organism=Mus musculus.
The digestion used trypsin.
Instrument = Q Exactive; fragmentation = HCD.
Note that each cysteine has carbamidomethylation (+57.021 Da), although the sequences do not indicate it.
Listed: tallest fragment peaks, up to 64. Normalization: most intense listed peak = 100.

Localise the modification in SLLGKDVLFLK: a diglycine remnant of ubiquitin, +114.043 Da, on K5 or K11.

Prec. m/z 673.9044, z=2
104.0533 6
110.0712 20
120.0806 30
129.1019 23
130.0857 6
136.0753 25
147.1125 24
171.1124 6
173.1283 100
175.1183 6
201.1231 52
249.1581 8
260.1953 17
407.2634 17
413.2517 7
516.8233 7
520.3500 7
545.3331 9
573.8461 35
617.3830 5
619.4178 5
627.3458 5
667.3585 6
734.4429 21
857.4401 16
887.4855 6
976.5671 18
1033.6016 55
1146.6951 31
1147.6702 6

Localization to K5 is in line with y(1) at 147.1125, y(3) at 407.2634 and y(6) at 734.4429; localization to K11 is not. The site is K5, that is, SLLGK[+114.0429]DVLFLK.

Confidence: high
Peaks accounted for: 147.1125 is y(1) +K; 260.1953 is y(2) +L; 407.2634 is y(3) +F; 520.3500 is y(4) +L; 619.4178 is y(5) +V; 734.4429 is y(6) +D; 976.5671 is y(7) +K[+114.0429]; 1033.6016 is y(8) +G; 1146.6951 is y(9) +L; 573.8461 is y(9)^2+; 201.1231 is b(2) +SL; 129.1019 is y(1)-H2O; 130.0857 is y(1)-NH3; 173.1283 is a(2); 171.1124 is internal LG; 413.2517 is internal LGK[+114.0429]; 120.0806 is immonium F